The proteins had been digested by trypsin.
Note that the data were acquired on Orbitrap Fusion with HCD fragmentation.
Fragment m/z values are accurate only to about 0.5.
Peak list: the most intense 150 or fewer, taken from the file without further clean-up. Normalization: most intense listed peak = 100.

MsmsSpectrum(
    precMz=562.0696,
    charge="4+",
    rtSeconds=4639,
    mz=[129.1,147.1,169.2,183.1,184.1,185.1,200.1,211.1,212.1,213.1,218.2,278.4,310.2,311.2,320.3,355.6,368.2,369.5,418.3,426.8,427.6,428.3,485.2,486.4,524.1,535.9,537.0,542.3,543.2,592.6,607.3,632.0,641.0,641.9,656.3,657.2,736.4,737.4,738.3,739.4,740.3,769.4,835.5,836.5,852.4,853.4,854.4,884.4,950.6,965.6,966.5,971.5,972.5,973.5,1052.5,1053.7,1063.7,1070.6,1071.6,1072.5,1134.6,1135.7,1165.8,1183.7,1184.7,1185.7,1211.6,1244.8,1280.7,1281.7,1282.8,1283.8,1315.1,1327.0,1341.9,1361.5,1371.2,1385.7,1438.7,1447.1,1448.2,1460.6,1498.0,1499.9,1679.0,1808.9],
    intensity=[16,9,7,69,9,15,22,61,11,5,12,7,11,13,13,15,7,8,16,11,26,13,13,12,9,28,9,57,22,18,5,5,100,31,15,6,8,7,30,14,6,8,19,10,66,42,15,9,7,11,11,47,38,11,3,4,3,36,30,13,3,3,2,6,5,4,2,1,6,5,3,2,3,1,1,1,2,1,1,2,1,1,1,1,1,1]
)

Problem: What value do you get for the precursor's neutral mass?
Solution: The expression (m/z − 1.00728) × 4 evaluates to 2244.249 Da.

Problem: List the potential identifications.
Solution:
1) KEGGLGPVNIPLVSDLTHSIAK [confident, 99%]

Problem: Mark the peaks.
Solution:
641.0	y12(2+)
852.4	b9
542.3	b6
971.5	y9
853.4	b9 isotope
1070.6	y10
738.3	b8
1071.6	y10 isotope
535.9	y10(2+)
427.6	y12(3+)
543.2	b6 isotope
200.1	y2-H2O
835.5	b9-NH3
592.6	y11(2+)
129.1	y1-H2O
418.3	y4
656.3	y6
739.4	b8 isotope
320.3	b7(2+)
311.2	b7-H2O(2+)
485.2	b5
218.2	y2
966.5	y19(2+)
965.6	b10
426.8	b9(2+)
836.5	b9-NH3 isotope
884.4	y8
147.1	y1
769.4	y7
278.4	y5(2+)
1280.7	y12
657.2	y6 isotope
1183.7	y11
632.0	y12-H2O(2+)
1281.7	y12 isotope
1184.7	y11 isotope
1053.7	y10-NH3
1052.5	y10-H2O

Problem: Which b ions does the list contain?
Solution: b5, b6, b7, b8, b9 and b10.

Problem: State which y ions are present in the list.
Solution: y1, y2, y4, y5, y6, y7, y8, y9, y10, y11, y12 and y19.